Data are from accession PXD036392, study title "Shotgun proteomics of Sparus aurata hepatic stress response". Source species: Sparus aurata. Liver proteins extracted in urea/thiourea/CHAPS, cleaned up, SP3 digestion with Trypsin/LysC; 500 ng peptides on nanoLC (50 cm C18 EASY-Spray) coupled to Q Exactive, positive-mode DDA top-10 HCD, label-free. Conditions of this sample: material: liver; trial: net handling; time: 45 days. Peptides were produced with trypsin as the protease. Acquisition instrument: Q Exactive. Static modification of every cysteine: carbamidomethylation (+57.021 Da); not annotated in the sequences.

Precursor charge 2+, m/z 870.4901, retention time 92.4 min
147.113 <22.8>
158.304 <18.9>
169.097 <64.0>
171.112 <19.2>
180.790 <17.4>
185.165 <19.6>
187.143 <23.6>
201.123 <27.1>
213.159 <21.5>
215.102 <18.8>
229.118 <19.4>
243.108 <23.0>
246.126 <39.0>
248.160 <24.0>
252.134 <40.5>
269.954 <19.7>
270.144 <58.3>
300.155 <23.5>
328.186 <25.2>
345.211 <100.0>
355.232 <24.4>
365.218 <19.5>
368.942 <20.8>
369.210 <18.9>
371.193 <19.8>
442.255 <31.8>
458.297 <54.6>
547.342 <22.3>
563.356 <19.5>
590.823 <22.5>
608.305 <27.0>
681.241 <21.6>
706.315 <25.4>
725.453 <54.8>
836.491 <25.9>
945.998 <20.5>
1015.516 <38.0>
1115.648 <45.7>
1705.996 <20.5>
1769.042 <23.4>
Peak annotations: 147.113 y1+ +K, 248.160 y2+ +T, 345.211 y3+ +P, 458.297 y4+ +L, 725.453 y7+ +PVA, 1115.648 y10+ +YVQ, 169.097 b2+ +PA, 270.144 b3+ +T, 1015.516 b9+, 328.186 y3-NH3+, 836.491 y8-NH3+, 252.134 b3-H2O+, 365.218 b4-H2O+, 608.305 b6-NH3+, 171.112 int(VA), 243.108 int(NQ)
Peptide call: PATLNQYVQPVALPTK
Certainty: very strong
Theoretical neutral mass: 1738.9618 Da; Cleavages seen: 8 of 15; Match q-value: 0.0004; Precursor neutral mass: 1738.966 Da; Peptide ends: one end was not made by the enzyme